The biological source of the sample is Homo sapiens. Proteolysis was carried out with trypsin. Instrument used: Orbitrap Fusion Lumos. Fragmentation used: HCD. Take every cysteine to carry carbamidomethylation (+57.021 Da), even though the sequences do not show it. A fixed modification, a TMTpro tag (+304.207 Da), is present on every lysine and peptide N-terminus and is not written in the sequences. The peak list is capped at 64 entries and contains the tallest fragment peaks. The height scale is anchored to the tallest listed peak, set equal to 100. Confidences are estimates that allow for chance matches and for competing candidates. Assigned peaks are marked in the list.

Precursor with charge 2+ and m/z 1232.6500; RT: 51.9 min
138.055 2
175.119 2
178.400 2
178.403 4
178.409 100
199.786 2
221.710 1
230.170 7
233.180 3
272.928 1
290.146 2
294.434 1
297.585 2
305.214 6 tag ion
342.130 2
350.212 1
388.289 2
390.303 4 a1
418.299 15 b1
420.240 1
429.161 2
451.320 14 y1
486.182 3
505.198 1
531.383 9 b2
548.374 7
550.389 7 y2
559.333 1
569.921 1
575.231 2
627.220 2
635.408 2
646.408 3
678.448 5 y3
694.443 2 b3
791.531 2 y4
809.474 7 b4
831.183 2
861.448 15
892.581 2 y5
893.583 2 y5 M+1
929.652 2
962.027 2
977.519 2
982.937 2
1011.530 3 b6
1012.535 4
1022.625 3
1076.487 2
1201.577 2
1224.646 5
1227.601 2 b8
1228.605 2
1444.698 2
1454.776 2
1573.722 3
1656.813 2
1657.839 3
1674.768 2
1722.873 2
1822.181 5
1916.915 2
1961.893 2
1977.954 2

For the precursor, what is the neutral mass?
Mass (neutral) 2463.285 Da, computed as (m/z − 1.00728) × 2.

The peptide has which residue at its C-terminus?
Lysine, i.e. K.

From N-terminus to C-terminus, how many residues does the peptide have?
Peptide length = 16 residues.

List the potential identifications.
IIYDSDSESEETLQVK
How sure: 99%

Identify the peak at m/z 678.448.
The peak at m/z 678.448 is the ion y3, which here means the last 3 residues (QVK), charge 1+.

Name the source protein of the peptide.
Replication factor C subunit 1 (RFC1, P35251), residues 65 to 80.

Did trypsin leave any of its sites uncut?
The peptide contains none.